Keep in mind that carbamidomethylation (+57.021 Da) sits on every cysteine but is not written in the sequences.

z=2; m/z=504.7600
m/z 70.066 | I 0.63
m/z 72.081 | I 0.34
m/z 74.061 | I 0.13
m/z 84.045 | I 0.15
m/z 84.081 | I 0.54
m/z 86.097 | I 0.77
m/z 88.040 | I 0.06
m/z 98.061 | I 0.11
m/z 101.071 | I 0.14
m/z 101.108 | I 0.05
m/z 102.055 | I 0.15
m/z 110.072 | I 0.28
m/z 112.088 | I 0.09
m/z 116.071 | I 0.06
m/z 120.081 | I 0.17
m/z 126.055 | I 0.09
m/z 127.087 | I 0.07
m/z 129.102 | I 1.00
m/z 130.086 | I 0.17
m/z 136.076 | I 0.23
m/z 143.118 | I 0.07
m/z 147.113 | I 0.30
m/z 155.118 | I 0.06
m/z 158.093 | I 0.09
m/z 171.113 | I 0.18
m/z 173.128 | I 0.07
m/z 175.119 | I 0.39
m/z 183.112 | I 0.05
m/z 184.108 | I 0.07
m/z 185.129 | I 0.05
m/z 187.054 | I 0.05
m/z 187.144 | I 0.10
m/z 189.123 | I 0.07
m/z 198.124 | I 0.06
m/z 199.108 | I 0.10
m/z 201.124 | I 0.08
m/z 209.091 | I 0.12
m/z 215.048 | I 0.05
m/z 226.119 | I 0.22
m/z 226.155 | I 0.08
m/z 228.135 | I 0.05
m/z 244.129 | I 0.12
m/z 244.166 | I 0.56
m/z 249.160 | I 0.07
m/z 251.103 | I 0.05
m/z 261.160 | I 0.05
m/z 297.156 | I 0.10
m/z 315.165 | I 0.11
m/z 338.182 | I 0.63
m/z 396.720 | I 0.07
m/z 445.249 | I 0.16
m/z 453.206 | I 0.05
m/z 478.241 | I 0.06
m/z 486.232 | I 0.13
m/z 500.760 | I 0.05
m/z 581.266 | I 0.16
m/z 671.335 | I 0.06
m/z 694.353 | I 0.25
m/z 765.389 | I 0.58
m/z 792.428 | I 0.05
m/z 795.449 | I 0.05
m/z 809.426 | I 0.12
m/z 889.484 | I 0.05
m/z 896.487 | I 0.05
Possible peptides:
- DKALQDYR (confidence 99%)
Modified residues: none | Elemental formula: C43H69N13O15 | Monoisotopic mass: 1007.5036 Da | Error: +1.8 ppm | Backbone bonds with an ion: 6 of 7 | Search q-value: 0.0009 | Protein's organism: Homo sapiens | Neutral mass: 1007.505 Da | Order taken from the database: D1-K2
Interpreted peaks:
* 84.045 = Q-NH3 immonium
* 84.081 = K-NH3 immonium
* 86.097 = L/I immonium
* 88.040 = a1
* 101.071 = Q immonium
* 101.108 = K immonium
* 112.088 = R-NH3 immonium
* 136.076 = Y immonium
* 158.093 = y1-NH3
* 175.119 = y1
* 226.119 = b2-H2O
* 244.129 = b2
* 297.156 = b3-H2O
* 315.165 = b3
* 338.182 = y2
* 453.206 = y3
* 581.266 = y4
* 671.335 = b6
* 694.353 = y5
* 765.389 = y6

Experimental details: organism=Homo sapiens. Peptides were generated by digestion with trypsin. Instrument: Q Exactive Plus; fragmentation: HCD.